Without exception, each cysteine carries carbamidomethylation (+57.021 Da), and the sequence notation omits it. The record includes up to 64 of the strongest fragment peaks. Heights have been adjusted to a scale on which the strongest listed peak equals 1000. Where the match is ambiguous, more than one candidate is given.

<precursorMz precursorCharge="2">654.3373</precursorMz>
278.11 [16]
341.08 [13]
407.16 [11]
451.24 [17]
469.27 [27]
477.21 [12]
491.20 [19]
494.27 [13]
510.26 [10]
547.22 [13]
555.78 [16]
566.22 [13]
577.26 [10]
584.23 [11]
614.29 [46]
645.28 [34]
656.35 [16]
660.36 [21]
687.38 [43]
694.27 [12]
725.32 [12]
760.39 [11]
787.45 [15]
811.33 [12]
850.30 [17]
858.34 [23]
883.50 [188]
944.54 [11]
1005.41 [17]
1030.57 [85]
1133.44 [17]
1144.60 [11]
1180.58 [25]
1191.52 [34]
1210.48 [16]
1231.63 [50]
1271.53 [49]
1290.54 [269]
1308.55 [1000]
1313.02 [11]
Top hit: YNFPVAFPPQK
How sure: confident, 99%
Modifications: none
Theoretical neutral mass: 1306.6710 Da
Error: -8.4 ppm
Matched intensity: 17%
Source protein: 2,3-bisphosphoglycerate-independent phosphoglycerate mutase (PDIGIT_LOCUS12049, A0A9W4XPI4)
Measured neutral mass: 1306.660 Da
Annotation:
278.11 b2
407.16 b3-H2O
469.27 y4
687.38 y6
883.50 y8
1030.57 y9
1144.60 y10

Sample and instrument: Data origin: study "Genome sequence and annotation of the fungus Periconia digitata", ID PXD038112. This one is from Periconia digitata. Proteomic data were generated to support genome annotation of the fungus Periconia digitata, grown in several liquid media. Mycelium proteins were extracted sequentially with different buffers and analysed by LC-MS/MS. Recorded for this sample: strain: Y3 (CNCM I-4278); material: mycelium. The proteins were cleaved with trypsin. Instrument used: timsTOF Pro.